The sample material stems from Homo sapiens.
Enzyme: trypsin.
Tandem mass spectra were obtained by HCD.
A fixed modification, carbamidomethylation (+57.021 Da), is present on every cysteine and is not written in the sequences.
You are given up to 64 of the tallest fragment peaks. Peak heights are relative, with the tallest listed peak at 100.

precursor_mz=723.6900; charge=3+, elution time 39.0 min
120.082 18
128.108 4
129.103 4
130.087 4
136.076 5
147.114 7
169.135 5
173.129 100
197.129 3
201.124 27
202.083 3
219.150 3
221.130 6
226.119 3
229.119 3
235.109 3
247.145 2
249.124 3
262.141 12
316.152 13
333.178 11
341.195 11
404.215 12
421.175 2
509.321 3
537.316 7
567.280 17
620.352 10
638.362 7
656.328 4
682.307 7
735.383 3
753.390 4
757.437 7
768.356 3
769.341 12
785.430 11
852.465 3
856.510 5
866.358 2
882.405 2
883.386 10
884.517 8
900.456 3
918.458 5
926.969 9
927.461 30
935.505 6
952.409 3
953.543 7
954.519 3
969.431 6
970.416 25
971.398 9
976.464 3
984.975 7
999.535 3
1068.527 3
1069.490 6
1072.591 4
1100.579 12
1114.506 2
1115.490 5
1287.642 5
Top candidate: SLDPSRPVTFVSNSN[Deamidated]YAADK
Probability correct: 0.98
Alternatives: none
Mods: deamidation on N15; Chemical formula: C94H145N25O34; Calculated monoisotopic mass: 2168.0386 Da; Precursor error: +4.4 ppm; Share of listed intensity explained: 78%; Bonds covered: 14 of 19; Protein match: Beta-glucuronidase (GUSB, P08236); Organism: Homo sapiens; Observed mass: 2168.048 Da
Peak labels: a2 = 173.13, y17++ = 927.46, b2 = 201.12, y9 = 970.42, immonium F = 120.08, y5 = 567.28, b3 = 316.15, y2 = 262.14, y4 = 404.22, y7 = 769.34, b10 = 1100.58, y3 = 333.18, internal PSR = 341.20, y8 = 883.39, internal PSRPVT = 638.36, internal PSRPV = 537.32, y18++ = 984.98, y1 = 147.11, y6 = 682.31, b9-H2O = 935.51, y10 = 1069.49, internal TF-CO = 221.13, internal PV-CO = 169.14, y17-H2O++ = 918.46, immonium Y = 136.08, b7 = 753.39, y1-NH3 = 130.09, y1-H2O = 129.10, y18-NH3++ = 976.46, internal SN = 202.08, internal FV-CO = 219.15, y9-H2O = 952.41, b7-H2O = 735.38, b8 = 852.47, internal PV = 197.13, internal YA = 235.11, internal TF = 249.12, internal LD = 229.12, internal N[Deamidated]YAA = 421.18, internal FV = 247.15, y8-NH3 = 866.36